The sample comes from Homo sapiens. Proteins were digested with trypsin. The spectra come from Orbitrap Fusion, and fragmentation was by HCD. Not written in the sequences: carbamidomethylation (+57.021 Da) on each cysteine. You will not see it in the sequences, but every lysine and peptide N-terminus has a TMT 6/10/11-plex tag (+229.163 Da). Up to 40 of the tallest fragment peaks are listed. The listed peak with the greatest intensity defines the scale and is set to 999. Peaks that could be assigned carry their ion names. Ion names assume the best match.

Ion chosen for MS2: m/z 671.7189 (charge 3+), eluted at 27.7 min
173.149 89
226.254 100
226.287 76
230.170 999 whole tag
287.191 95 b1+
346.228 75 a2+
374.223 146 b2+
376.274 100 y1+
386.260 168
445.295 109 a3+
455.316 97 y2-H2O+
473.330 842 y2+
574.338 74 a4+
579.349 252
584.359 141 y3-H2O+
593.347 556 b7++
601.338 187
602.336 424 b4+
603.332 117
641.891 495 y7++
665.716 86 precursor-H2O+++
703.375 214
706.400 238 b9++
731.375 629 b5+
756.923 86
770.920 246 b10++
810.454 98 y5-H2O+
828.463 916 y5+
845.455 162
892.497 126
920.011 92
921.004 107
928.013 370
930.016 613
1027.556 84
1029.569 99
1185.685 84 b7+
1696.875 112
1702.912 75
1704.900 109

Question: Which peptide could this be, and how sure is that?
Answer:
* GSVEEPKPEEPK, near certain

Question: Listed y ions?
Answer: y1, y2, y5 and y7.

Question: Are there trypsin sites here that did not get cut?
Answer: No missed cleavages.